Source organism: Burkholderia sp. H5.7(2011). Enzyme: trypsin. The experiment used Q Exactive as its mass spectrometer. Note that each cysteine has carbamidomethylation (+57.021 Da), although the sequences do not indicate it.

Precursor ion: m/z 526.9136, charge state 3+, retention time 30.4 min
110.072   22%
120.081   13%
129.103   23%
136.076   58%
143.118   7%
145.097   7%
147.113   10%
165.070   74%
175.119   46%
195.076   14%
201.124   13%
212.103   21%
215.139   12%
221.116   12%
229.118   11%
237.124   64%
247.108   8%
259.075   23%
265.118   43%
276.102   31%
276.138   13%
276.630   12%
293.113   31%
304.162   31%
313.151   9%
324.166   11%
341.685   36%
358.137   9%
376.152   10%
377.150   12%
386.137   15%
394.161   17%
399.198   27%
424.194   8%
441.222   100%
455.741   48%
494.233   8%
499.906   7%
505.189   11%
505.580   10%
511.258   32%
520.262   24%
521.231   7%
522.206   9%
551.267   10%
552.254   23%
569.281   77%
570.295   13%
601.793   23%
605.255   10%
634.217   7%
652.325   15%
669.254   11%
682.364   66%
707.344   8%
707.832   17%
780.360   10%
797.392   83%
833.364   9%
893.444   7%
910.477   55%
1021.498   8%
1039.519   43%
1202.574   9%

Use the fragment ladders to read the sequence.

The precursor at m/z 526.9136, charge 3+, has a neutral mass of 1577.719 Da.

Beginning at water plus a proton (19.018), read the y ions from the C-terminus:
y1 175.119: +156.101 = R
y2 304.162: +129.043 = E
y3 441.222: +137.060 = H
y4 569.281: +128.059 = Q
y5 682.364: +113.083 = L/I
y6 797.392: +115.028 = D
y7 910.477: +113.085 = L/I
y8 1039.519: +129.042 = E
y9 1202.574: +163.055 = Y
Delta mass, final y ion to intact peptide (MH+): 376.15 = an open gap

Take a proton (1.007) as the start and read the b series from the N-terminus:
b2 276.102: +275.095 = a gap that could be M(+15.99) + Q
b3 377.150: +101.048 = T
b5 669.254: +292.104 = a gap that could be E + Y

Putting the steps together: [275.095 Da]TYELDLQHER. This is not a full sequence. Any L could be I.

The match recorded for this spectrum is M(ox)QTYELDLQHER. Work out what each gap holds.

275.095 Da is M(ox)Q, whose residues add up to 275.094.
Whole peptide: calculated 1577.714 Da, measured 1577.719.

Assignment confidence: very strong, 99%
Interpreted peaks: 175.119 y1, 304.162 y2, 441.222 y3, 221.116 y3 2+, 569.281 y4, 682.364 y5, 341.685 y5 2+, 797.392 y6, 399.198 y6 2+, 910.477 y7, 455.741 y7 2+, 1039.519 y8, 520.262 y8 2+, 1202.574 y9, 601.793 y9 2+, 652.325 y10 2+, 276.102 b2, 377.150 b3, 669.254 b5, 424.194 y3-NH3, 551.267 y4-H2O, 552.254 y4-NH3, 276.138 y4-H2O 2+, 276.630 y4-NH3 2+, 780.360 y6-NH3, 893.444 y7-NH3, 1021.498 y8-H2O, 511.258 y8-H2O 2+, 707.344 y11-H2O 2+, 707.832 y11-NH3 2+, 212.103 b2-CH4SO, 259.075 b2-NH3, 313.151 b3-CH4SO, 522.206 b4-H2O, 605.255 b5-CH4SO, 833.364 b7-CH4SO, 505.580 precursor-CH4SO 3+, 201.124 internal-LD-CO, 229.118 internal-LD, 237.124 internal-TY-CO, 247.108 internal-TY-H2O, 265.118 internal-TY, 293.113 internal-YE, 376.152 internal-TYE-H2O, 394.161 internal-TYE, 494.233 internal-DLQH, 110.072 imm(H), 136.076 imm(Y)